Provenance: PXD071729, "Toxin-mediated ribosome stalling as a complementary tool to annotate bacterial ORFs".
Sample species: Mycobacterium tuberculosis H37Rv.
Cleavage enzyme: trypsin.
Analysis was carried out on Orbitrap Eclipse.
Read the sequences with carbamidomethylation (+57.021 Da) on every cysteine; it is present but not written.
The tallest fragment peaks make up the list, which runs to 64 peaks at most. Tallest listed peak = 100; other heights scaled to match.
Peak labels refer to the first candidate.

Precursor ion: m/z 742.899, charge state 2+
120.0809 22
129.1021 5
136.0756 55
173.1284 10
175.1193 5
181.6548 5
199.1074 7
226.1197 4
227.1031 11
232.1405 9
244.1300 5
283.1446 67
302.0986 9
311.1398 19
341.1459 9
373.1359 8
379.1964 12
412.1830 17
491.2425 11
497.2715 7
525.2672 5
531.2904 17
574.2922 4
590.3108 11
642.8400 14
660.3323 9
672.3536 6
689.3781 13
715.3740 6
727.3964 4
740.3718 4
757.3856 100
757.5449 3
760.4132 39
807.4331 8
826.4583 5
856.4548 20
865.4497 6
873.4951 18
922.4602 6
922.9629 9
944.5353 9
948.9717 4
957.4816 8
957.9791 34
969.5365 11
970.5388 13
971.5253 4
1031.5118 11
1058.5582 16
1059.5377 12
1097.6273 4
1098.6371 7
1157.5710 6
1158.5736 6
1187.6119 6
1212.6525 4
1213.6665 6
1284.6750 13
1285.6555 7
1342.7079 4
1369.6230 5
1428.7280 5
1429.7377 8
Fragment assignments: 173.13 = a2; 175.12 = y1; 232.14 = y2; 341.15 = internal PEN; 412.18 = internal PENA; 491.24 = y5; 525.27 = internal PENAI; 590.31 = y6; 642.84 = y13++; 672.35 = y7-NH3; 689.38 = y7; 760.41 = y8; 873.50 = y9; 944.54 = y10; 1187.61 = y12; 1284.68 = y13
Rank 1: SIPENAIAVVGMAGR [99%]
Modified residues: none
Calculated mass: 1483.7817 Da
Share of listed intensity explained: 24%
Bond coverage: 10 of 14
Protein match: Phenolphthiocerol/phthiocerol polyketide synthase subunit E (ppsE, P9WQE1)
Position in protein: 2-16
Measured neutral mass: 1483.783 Da
Probable second peptide in the scan: YFADDALSEDKLVPEGIEGR (3+, m/z 742.03): 311.14 = b2; 531.29 = y5; 660.33 = y6; 757.39 = y7; 856.45 = y8; 969.54 = y9; 1097.63 = y10; 1212.65 = y11; 1428.73 = y13